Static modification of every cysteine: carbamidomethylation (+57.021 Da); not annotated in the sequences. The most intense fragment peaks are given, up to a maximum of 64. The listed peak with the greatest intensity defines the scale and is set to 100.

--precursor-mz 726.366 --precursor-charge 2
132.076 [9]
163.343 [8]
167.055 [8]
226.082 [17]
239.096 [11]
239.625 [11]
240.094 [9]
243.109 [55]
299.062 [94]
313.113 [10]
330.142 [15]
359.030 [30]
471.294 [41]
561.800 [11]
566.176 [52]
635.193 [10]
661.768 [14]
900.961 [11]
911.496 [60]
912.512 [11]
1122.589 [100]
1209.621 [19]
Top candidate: NQSPNPQSQPINK
Confidence: 0.90
PTMs: none | Calculated mass: 1450.7165 Da | Matched intensity: 54% | Bond coverage: 4 of 12 | Protein: 25S rRNA (Cytosine-C(5))-methyltransferase nop2 (LOC113505801, A0A7E5WUC3)
What each peak is:
226.082  b2-NH3
243.109  b2
313.113  b3-NH3
330.142  b3
471.294  y4
561.800  y10²⁺
911.496  y8
1122.589  y10
1209.621  y11

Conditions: Species listed for the study: Spodoptera frugiperda and Trichoplusia ni. The sample: strain: High Five; material: cells; extract: tryptic peptides, high pH reversed-phase prefractionated; method: MaxQuant Andromeda peak list, HCD FTMS. The peptides result from digestion with trypsin. Charge deconvolution was applied to those fragments whose charge was readable.